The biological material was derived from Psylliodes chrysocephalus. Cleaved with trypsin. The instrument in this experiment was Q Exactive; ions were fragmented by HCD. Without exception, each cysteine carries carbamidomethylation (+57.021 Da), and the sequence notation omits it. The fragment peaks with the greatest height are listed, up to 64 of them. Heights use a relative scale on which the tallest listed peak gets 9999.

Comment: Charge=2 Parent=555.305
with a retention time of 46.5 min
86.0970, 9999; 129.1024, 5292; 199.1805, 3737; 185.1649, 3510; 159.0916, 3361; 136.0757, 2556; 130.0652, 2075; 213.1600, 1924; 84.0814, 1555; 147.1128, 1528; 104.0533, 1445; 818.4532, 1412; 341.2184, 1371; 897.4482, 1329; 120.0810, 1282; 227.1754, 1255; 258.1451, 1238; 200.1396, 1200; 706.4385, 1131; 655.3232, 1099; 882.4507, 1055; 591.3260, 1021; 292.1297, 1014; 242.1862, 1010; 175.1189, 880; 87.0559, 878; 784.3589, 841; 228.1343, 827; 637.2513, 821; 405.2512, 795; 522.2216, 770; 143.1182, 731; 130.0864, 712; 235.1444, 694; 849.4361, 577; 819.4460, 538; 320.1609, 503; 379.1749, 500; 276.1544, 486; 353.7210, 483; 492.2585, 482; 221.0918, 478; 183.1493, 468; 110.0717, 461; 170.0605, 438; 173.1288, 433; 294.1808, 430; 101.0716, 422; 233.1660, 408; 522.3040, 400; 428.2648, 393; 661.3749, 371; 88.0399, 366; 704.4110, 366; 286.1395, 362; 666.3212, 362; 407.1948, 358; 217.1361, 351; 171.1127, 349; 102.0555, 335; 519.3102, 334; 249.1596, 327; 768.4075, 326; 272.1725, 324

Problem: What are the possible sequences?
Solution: IVIFNNDFK (95%)

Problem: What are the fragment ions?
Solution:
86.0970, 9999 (imm(L/I)); 129.1024, 5292 (y1-H2O); 199.1805, 3737 (?); 185.1649, 3510 (a2); 159.0916, 3361 (?); 136.0757, 2556 (?); 130.0652, 2075 (?); 213.1600, 1924 (b2); 84.0814, 1555 (imm(K-NH3)); 147.1128, 1528 (y1); 104.0533, 1445 (?); 818.4532, 1412 (?); 341.2184, 1371 (?); 897.4482, 1329 (y7); 120.0810, 1282 (imm(F)); 227.1754, 1255 (?); 258.1451, 1238 (?); 200.1396, 1200 (?); 706.4385, 1131 (?); 655.3232, 1099 (?); 882.4507, 1055 (?); 591.3260, 1021 (?); 292.1297, 1014 (?); 242.1862, 1010 (?); 175.1189, 880 (?); 87.0559, 878 (imm(N)); 784.3589, 841 (y6); 228.1343, 827 (?); 637.2513, 821 (?); 405.2512, 795 (?); 522.2216, 770 (?); 143.1182, 731 (?); 130.0864, 712 (y1-NH3); 235.1444, 694 (?); 849.4361, 577 (?); 819.4460, 538 (?); 320.1609, 503 (?); 379.1749, 500 (?); 276.1544, 486 (?); 353.7210, 483 (?); 492.2585, 482 (?); 221.0918, 478 (?); 183.1493, 468 (?); 110.0717, 461 (?); 170.0605, 438 (?); 173.1288, 433 (?); 294.1808, 430 (y2); 101.0716, 422 (?); 233.1660, 408 (?); 522.3040, 400 (?); 428.2648, 393 (?); 661.3749, 371 (?); 88.0399, 366 (imm(D)); 704.4110, 366 (?); 286.1395, 362 (?); 666.3212, 362 (?); 407.1948, 358 (?); 217.1361, 351 (?); 171.1127, 349 (?); 102.0555, 335 (?); 519.3102, 334 (?); 249.1596, 327 (?); 768.4075, 326 (?); 272.1725, 324 (?)

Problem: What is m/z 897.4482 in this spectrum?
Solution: The peak at m/z 897.4482 is assigned to y7, which represents the last 7 residues (IFNNDFK), charge 1+.

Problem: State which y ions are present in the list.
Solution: y1, y2, y6 and y7.

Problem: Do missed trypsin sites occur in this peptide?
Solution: No, none.